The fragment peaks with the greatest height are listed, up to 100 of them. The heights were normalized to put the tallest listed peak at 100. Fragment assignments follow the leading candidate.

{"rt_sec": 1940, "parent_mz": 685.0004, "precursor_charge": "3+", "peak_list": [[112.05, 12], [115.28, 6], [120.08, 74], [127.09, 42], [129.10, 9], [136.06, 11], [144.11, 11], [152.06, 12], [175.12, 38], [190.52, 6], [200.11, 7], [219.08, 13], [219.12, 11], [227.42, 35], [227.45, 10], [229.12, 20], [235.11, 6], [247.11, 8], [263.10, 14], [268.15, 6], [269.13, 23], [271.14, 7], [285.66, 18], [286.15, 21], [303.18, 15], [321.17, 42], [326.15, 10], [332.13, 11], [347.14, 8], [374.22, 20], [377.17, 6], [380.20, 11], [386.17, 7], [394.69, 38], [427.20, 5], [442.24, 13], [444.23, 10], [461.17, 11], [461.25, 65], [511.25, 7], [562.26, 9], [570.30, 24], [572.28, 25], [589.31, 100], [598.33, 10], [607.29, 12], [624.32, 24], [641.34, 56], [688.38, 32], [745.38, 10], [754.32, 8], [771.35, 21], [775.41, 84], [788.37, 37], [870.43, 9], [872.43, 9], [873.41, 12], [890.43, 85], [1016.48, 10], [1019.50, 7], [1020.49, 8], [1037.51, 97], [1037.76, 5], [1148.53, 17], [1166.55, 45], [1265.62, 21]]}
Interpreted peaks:
ion	m/z
y1 +R	175.12
y2 +Q	303.18
y3 +A	374.22
y4 +S	461.25
y5 +Q	589.31
y6 +V	688.38
y7 +S	775.41
y8 +D	890.43
y9 +F	1037.51
y10 +E	1166.55
y11 +V	1265.62
b2 +[Carbamyl]-KN	286.15
b4 +GV	442.24
b5 +Q	570.30
b5^2+	285.66
b6 +A	641.34
b6^2+	321.17
b7 +M[Oxidation]	788.37
b7^2+	394.69
b8^2+ +V	444.23
b9 +E	1016.48
y5-NH3	572.28
y8-H2O	872.43
y8-NH3	873.41
y9-H2O	1019.50
y9-NH3	1020.49
y10-H2O	1148.53
b2-H2O	268.15
b2-NH3	269.13
b3-NH3	326.15
b6-NH3	624.32
b7-NH3	771.35
b7-NH3^2+	386.17
b8-NH3	870.43
a1	144.11
int AM[Oxidation]	219.08
int VE	229.12
int FD-CO	235.11
int FD	263.10
int NGV	271.14
int QAM[Oxidation]	347.14
imm. F	120.08
Possible peptides:
  [Carbamyl]-KNGVQAM[Oxidation]VEFDSVQSAQR 75%
  K[Carbamyl]NGVQAM[Oxidation]VEFDSVQSAQR 10%
The doubt is over which residue is modified.
Source protein: Heterogeneous nuclear ribonucleoprotein L (HNRNPL, P14866)
Protein's organism: Homo sapiens
Neutral mass: 2051.979 Da

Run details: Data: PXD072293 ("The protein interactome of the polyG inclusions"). Sample species: Homo sapiens. HEK293T nuclei treated with DNase/RNase, washed with 2 M NaCl and 4% sarcosyl, ultracentrifuged to an insoluble inclusion fraction; trypsin digestion; label-free LC-MS/MS. Sample details: strain: HEK293T; material: cells; genotype: nuclear polyG-EGFP overexpression; treatment: transfection with polyG-EGFP plasmid; time: 48 hours post transfection; extract: purified sarcosyl-insoluble inclusion fraction. The enzyme used for digestion was trypsin. MS/MS on timsTOF Pro, fragmentation by HCD.